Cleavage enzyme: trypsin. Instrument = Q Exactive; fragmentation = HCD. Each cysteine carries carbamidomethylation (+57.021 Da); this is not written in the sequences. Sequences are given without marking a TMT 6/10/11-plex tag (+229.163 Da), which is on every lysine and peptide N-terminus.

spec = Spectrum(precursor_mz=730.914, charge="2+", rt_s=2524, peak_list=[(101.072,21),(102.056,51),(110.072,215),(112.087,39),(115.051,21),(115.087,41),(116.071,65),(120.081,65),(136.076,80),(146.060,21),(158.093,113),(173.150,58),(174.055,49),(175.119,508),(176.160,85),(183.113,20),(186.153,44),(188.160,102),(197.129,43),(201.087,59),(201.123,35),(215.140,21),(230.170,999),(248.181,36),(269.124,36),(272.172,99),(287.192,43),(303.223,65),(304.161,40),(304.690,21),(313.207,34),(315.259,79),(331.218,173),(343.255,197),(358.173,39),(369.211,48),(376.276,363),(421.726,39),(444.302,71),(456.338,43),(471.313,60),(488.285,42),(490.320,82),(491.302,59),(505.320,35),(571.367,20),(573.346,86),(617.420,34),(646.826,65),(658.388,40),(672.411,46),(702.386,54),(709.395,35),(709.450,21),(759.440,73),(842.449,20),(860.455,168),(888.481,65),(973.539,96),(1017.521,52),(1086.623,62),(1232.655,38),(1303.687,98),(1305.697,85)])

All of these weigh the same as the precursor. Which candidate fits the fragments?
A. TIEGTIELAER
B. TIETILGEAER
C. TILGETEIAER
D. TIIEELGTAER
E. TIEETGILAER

Choice E (TIEETGILAER). Series b and y, matched ions: 10 for A, 8 for B, 8 for C, 6 for D and 14 for E.

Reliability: firm
Assigned peaks: 102.056 [E immonium] | 112.087 [R-17 immonium] | 158.093 [y1-17] | 175.119 [y1] | 230.170 [tag ion] | 303.223 [a1] | 304.161 [y2] | 331.218 [b1] | 358.173 [y3-17] | 444.302 [b2] | 488.285 [y4] | 573.346 [b3] | 658.388 [y6] | 702.386 [b4] | 759.440 [y7] | 842.449 [b6-18] | 860.455 [b6] | 888.481 [y8] | 973.539 [b7] | 1017.521 [y9] | 1086.623 [b8]